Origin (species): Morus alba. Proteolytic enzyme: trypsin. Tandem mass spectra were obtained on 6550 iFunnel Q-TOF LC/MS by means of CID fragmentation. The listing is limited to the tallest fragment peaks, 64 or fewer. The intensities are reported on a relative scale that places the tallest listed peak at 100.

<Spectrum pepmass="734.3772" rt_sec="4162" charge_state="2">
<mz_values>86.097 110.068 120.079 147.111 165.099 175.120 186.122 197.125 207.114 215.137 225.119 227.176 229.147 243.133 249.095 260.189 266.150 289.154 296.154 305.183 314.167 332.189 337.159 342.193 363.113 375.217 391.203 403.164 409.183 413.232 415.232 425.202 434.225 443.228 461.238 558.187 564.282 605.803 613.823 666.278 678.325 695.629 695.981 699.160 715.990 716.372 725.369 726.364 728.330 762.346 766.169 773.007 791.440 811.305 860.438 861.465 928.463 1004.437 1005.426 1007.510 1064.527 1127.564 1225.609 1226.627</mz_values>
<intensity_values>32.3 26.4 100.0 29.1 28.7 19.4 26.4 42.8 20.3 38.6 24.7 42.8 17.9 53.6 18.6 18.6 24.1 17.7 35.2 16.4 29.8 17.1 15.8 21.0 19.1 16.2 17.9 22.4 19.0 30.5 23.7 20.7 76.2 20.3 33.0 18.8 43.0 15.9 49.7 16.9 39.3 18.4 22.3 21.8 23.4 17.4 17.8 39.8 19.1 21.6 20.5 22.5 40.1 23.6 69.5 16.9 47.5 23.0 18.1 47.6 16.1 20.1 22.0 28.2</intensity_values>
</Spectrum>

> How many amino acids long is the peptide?
It contains 13 residues.

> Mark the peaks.
L/I immonium	86.097
F immonium	120.079
y1	147.111
a2	215.137
b2-H2O	225.119
b2	243.133
b3-H2O	296.154
y3	305.183
b3	314.167
internal-FFN	409.183
y4	434.225
b4-H2O	443.228
b4	461.238
p-H2O 2+	725.369
y8	860.438
y9	1007.510
y11	1225.609

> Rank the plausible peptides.
1. ELAFFNQALEGTK - high

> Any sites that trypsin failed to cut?
No missed cleavages.

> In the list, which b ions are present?
b2, b3 and b4.

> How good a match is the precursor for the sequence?
Theoretical m/z = 734.3775, thus error = -0.5 ppm.